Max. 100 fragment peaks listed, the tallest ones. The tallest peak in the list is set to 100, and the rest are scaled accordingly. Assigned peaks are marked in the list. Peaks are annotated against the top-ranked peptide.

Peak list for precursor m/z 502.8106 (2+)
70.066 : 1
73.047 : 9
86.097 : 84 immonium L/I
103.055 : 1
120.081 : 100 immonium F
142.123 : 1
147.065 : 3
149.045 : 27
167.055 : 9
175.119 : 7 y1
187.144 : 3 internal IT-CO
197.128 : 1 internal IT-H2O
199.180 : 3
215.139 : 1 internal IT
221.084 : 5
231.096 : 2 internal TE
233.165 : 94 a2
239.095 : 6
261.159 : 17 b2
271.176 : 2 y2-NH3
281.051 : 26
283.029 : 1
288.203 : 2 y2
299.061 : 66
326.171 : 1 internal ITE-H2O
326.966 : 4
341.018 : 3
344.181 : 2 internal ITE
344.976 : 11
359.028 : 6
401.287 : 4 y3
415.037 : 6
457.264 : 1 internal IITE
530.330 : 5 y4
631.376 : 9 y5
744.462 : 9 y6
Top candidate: FIITELIR (99%)
PTMs: none; Elemental formula: C48H81N11O12; Theoretical neutral mass: 1003.6066 Da; Matched intensity: 65%; Bond coverage: 6 of 7; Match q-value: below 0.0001

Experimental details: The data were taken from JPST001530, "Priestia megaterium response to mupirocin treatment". Sample species: Priestia megaterium NBRC 15308 = ATCC 14581. Sample details: strain: NBRC 15308 (ATCC 14581). The protease here was trypsin. Data acquired on Q Exactive.